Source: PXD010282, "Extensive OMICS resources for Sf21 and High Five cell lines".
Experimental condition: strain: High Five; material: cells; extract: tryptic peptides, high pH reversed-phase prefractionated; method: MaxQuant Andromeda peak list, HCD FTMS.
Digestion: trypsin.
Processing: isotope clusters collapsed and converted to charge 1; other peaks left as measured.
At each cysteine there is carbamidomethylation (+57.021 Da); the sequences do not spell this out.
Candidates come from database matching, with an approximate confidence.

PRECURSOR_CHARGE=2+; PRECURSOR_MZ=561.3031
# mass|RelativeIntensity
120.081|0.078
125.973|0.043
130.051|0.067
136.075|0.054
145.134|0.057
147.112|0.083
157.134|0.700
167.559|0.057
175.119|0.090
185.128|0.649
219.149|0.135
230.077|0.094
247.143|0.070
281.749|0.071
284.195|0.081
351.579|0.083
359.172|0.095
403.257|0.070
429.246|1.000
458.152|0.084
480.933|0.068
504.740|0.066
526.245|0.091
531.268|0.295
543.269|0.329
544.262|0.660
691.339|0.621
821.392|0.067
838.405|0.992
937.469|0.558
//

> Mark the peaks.
- y1 +K, 147.112
- y4 +PNA, 429.246
- y5 +D, 544.262
- y6 +F, 691.339
- y7 +F, 838.405
- y8 +V, 937.469
- b2 +AI, 185.128
- b3 +V, 284.195
- y7-NH3, 821.392
- a2, 157.134
- internal VF-CO, 219.149
- internal VF, 247.143
- Imm-F, 120.081

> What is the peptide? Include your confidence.
  AIVFFDPNAK - 0.99

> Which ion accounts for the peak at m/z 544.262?
Ion y5 is the peak at m/z 544.262: the last 5 residues (DPNAK), charge 1+.

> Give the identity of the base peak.
m/z 429.246 is y4: the last 4 residues (PNAK), charge 1+.

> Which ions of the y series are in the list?
y1, y4, y5, y6, y7 and y8.